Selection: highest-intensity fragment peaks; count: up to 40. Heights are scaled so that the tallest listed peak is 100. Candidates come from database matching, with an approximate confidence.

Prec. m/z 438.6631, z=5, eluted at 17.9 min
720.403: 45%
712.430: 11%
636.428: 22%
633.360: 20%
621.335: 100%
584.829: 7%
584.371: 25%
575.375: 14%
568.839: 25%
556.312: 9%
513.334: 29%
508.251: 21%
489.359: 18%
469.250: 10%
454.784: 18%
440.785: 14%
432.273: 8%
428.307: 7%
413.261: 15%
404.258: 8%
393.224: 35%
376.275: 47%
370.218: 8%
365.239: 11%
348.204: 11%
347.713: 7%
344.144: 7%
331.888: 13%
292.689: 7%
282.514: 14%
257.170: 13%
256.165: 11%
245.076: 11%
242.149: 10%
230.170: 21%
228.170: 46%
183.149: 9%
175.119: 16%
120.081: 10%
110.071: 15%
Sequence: not identified
Neutral mass: 2188.279 Da

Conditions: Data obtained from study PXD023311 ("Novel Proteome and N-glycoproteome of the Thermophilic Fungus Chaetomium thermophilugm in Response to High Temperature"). The material is from Thermochaetoides thermophila. The sample: strain: CGMCC 3.17990; material: mycelium; medium: CCM medium; time: 3 days growth; temperature: 30, 50 and 55 °C mixed in one TMT set; fraction: 15. Proteolysis: trypsin. Fragment spectra were generated by HCD and measured on Q Exactive Plus.